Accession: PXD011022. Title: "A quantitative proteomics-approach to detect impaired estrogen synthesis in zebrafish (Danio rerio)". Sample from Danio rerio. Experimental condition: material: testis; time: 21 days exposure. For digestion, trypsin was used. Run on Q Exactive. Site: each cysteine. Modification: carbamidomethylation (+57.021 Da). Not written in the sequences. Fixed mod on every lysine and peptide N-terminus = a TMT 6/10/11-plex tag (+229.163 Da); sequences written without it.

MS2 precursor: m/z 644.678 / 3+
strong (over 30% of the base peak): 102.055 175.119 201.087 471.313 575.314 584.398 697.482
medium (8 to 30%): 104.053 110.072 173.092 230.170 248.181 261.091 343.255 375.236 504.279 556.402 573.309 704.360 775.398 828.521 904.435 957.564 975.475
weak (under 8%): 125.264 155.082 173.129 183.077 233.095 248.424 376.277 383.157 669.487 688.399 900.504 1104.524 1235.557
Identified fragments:
175.119: y1
375.236: y3
504.279: y4
575.314: y5
704.360: y6
775.398: y7
904.435: y8
975.475: y9
1104.524: y10
1235.557: y11
343.255: b1
471.313: b2
584.398: b3
697.482: b4
828.521: b5
957.564: b6
556.402: a3
669.487: a4
173.092: int EA-CO
183.077: int EA-H2O
201.087: int EA
233.095: int ME-CO
261.091: int ME
102.055: imm E
104.053: imm M
230.170: tag ion
Leading candidate: LQLIMEAEAEAESIR [confident]
Share of listed intensity explained: 87%
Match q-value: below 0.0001
Observed mass: 1931.012 Da